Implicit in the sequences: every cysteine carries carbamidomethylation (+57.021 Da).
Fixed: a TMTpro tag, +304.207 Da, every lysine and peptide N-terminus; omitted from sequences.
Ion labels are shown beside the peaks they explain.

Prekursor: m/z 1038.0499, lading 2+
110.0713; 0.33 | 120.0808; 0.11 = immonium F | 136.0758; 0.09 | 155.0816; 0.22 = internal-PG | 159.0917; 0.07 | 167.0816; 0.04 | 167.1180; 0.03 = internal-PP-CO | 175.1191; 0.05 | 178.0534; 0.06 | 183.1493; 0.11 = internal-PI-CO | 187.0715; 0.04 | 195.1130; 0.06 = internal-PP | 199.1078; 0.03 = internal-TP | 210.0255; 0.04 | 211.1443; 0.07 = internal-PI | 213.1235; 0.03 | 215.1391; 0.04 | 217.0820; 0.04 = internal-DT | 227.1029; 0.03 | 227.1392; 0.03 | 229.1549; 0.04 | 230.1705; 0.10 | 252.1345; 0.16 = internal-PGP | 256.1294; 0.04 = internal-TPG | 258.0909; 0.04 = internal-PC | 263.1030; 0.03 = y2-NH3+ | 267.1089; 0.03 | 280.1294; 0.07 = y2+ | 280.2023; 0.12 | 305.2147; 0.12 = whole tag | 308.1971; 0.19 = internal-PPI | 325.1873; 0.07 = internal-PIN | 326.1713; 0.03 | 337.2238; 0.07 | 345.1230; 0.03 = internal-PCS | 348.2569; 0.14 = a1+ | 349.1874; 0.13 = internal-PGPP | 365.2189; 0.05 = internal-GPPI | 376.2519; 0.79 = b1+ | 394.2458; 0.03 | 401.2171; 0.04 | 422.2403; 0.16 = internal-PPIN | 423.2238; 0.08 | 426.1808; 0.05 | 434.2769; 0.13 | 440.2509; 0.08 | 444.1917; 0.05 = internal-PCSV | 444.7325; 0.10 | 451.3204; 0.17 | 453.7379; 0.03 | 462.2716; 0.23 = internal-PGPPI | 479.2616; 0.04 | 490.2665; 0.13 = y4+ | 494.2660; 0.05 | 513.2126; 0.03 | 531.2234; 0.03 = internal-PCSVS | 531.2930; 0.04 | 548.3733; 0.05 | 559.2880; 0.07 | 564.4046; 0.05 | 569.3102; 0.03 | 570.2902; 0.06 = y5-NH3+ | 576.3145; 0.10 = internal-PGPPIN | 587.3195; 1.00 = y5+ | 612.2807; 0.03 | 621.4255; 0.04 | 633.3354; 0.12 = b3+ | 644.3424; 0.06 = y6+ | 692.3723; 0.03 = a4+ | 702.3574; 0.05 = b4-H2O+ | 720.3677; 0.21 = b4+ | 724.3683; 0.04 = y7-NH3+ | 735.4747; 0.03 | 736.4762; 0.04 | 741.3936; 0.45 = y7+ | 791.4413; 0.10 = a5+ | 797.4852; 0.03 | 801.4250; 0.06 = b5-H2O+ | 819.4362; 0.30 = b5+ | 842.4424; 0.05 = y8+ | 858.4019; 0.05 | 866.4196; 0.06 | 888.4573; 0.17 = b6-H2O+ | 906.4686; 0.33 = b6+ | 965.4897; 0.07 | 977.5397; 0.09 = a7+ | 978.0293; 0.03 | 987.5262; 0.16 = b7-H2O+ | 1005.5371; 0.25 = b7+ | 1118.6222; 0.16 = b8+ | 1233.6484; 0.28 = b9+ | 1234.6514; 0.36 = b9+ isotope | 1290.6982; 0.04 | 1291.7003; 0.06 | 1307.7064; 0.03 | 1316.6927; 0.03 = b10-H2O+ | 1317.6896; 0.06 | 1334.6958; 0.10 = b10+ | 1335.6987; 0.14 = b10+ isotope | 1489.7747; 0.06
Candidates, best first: {"APCSVSVLDTPGPPINF": "99%"}
PTMs: only the fixed ones
Calculated monoisotopic mass: 2074.0730 Da
Intensity explained: 73%
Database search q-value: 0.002
Species: Mus musculus
Cleavage: one end was not made by the enzyme

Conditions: The study covers Acyrthosiphon pisum and Mus musculus. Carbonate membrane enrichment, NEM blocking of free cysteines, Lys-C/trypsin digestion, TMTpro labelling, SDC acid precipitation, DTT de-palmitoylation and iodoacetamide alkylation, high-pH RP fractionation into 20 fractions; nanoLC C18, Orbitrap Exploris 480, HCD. Experimental condition: material: tissue membrane protein fraction (pooled TMT mix of six tissues); tmt channels: kidney, heart, brain, liver, brown adipose tissue, white adipose tissue (2 replicates each), tissue mixture; extract: SDC-ACE enriched de-palmitoylated peptides; method: TMTpro labelling, high pH RP fractionation, Orbitrap Exploris 480, HCD; fraction: high pH fraction 05. Digested with trypsin. The technique used to fragment the peptides was HCD.